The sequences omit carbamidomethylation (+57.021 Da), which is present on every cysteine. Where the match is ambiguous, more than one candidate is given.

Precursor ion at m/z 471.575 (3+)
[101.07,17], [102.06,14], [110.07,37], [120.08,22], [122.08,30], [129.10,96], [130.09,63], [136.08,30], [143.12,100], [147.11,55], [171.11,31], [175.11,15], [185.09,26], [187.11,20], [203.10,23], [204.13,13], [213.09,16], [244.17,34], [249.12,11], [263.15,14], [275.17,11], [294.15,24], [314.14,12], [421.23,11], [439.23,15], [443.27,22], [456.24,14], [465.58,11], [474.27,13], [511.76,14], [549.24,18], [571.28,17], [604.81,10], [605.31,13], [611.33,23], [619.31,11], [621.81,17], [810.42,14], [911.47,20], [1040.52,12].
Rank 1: AVTTETAQHAQGAK (99%)
PTMs: none | Calculated mass: 1411.7056 Da | Backbone bonds with an ion: 9 of 13 | Residues whose order the peaks leave open: A1-V2, A7-Q8, A10-Q11, G12-A13
Fragment matches: [(101.07, "Imm-Q"), (102.06, "Imm-E"), (110.07, "Imm-H"), (129.10, "y1-H2O"), (130.09, "y1-NH3"), (143.12, "a2"), (147.11, "y1"), (171.11, "b2"), (175.11, "internal-TT-CO"), (185.09, "internal-TT-H2O"), (203.10, "internal-TT"), (244.17, "a3"), (275.17, "y3"), (456.24, "y9^2"), (465.58, "precursor-H2O^3"), (474.27, "y5"), (511.76, "y10-H2O^2"), (571.28, "y11^2"), (611.33, "y6"), (621.81, "y12^2"), (810.42, "y8"), (911.47, "y9"), (1040.52, "y10")]

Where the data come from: Biological source: Homo sapiens. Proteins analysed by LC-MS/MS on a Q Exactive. Sample details: method: Q Exactive, LC-MS/MS. For these spectra the fragmentation method was HCD.